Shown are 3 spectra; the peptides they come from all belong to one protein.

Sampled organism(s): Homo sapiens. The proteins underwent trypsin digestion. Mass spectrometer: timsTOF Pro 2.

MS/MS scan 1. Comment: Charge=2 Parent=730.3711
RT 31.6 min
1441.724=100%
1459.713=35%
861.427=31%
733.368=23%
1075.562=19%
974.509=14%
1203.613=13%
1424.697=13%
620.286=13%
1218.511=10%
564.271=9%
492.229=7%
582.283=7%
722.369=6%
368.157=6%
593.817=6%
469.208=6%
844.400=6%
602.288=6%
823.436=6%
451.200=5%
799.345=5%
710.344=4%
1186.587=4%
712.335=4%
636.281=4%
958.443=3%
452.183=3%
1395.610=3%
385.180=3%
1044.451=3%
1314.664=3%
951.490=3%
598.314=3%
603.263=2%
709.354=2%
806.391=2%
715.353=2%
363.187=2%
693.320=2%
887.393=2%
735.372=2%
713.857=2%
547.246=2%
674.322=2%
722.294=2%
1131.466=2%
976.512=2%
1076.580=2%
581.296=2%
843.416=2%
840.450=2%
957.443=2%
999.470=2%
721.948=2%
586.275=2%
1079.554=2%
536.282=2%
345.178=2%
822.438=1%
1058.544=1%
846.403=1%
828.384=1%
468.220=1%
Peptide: QQQTLQLQEESK
Chance of being right: 99%
What each peak is: y(3)-H2O at 345.178, y(3) at 363.187, b(3)-NH3 at 368.157, b(3) at 385.180, b(4)-H2O at 468.220, b(4)-NH3 at 469.208, y(4) at 492.229, b(5)-H2O at 581.296, b(5)-NH3 at 582.283, y(5)-NH3 at 603.263, y(5) at 620.286, b(6)-H2O at 709.354, b(6)-NH3 at 710.344, y(6)-H2O at 715.353, y(6) at 733.368, b(7)-H2O at 822.438, b(7)-NH3 at 823.436, b(7) at 840.450, y(7)-H2O at 843.416, y(7)-NH3 at 844.400, y(7) at 861.427, b(8)-NH3 at 951.490, y(8) at 974.509, y(9) at 1075.562, b(9)-H2O at 1079.554, y(10)-NH3 at 1186.587, y(10) at 1203.613

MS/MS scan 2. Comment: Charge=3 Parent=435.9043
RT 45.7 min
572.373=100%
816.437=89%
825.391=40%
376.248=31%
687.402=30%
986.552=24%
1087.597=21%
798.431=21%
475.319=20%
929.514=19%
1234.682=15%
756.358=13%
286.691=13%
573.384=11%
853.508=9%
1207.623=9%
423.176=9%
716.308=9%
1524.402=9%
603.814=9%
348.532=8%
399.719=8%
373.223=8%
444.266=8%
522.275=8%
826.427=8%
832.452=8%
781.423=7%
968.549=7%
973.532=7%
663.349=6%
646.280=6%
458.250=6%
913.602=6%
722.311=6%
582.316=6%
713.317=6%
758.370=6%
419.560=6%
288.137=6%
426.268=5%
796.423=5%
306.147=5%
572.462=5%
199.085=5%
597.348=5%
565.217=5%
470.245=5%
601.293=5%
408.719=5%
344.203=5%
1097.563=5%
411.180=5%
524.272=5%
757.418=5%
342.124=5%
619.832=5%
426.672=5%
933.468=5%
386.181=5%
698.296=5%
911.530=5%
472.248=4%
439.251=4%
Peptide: AFTGIEDPVTKK
Chance of being right: 99%
What each peak is: y(5)²⁺ at 286.691, y(6)²⁺ at 344.203, y(3) at 376.248, y(7)-H2O²⁺ at 399.719, y(7)²⁺ at 408.719, internal-PVTK at 426.268, b(5)-H2O at 472.248, y(4) at 475.319, y(5) at 572.373, b(6)-H2O at 601.293, y(6) at 687.402, b(7)-H2O at 716.308, y(7)-H2O at 798.431, y(7) at 816.437, y(8)-H2O at 911.530, y(8) at 929.514, y(9)-H2O at 968.549, y(9) at 986.552, y(10) at 1087.597, y(11) at 1234.682

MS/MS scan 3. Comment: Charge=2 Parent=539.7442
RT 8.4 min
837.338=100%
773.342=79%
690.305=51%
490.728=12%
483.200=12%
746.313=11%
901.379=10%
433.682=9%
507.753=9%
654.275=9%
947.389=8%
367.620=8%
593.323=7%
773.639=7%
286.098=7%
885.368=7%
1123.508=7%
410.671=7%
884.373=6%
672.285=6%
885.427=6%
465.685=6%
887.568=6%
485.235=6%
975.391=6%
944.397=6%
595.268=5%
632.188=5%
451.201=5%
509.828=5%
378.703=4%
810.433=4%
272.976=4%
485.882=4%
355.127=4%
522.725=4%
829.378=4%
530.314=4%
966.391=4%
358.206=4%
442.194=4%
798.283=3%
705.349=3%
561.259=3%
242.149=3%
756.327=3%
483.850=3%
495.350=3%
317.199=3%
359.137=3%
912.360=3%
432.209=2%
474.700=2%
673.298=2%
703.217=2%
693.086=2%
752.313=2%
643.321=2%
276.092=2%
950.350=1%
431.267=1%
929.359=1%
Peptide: LQM[Oxidation]EEDAAR
Chance of being right: 99%
What each peak is: b(2) at 242.149, y(3) at 317.199, y(8)-CH4SO²⁺ at 451.201, y(8)²⁺ at 483.200, y(5) at 561.259, y(6)-H2O at 672.285, y(6) at 690.305, y(7)-CH4SO at 773.342, y(7) at 837.338, y(8)-H2O at 947.389

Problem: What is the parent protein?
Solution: Envoplakin (EVPL, Q92817).